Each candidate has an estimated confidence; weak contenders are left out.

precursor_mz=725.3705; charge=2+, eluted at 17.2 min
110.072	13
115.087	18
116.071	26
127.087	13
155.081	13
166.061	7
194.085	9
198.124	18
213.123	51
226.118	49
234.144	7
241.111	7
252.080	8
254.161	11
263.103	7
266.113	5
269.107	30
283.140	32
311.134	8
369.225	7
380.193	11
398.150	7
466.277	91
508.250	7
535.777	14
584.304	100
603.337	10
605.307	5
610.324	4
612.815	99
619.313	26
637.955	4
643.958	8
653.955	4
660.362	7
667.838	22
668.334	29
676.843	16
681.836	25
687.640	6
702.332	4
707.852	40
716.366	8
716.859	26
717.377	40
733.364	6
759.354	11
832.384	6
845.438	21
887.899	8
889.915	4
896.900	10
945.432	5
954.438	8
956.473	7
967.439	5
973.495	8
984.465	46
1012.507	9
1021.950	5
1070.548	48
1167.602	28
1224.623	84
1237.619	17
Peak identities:
- 116.071: y1
- 213.123: y2
- 369.225: y3
- 466.277: y4
- 603.337: y5
- 660.362: y6
- 717.377: y7
- 845.438: y8
- 973.495: y9
- 1070.548: y10
- 535.777: y10^2
- 1167.602: y11
- 584.304: y11^2
- 1224.623: y12
- 612.815: y12^2
- 676.843: y13^2
- 226.118: b2
- 283.140: b3
- 380.193: b4
- 605.307: b6
- 733.364: b7
- 984.465: b10
- 1237.619: b12
- 619.313: b12^2
- 667.838: b13^2
- 956.473: y9-17
- 668.334: y13-17^2
- 266.113: b3-17
- 967.439: b10-17
- 198.124: a2
- 716.366: p-18^2
- 716.859: p-17^2
- 127.087: GP-28 internal
- 155.081: GP internal
- 254.161: PR internal
- 508.250: PPQQG internal
- 110.072: immonium H
Sequences that fit:
* PQGPPQQGGHPRPP [99%]
PTMs: none
Monoisotopic mass: 1448.7273 Da
Cleavages seen: 13 of 13
Protein match: Salivary acidic proline-rich phosphoprotein 1/2 (PRH1, P02810)
Organism: Homo sapiens
Observed mass: 1448.726 Da
Residues the ladder does not order: none

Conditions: The sample comes from Homo sapiens. The sample: material: saliva; clinical group: healthy; fraction: 6. Acquired with HCD fragmentation.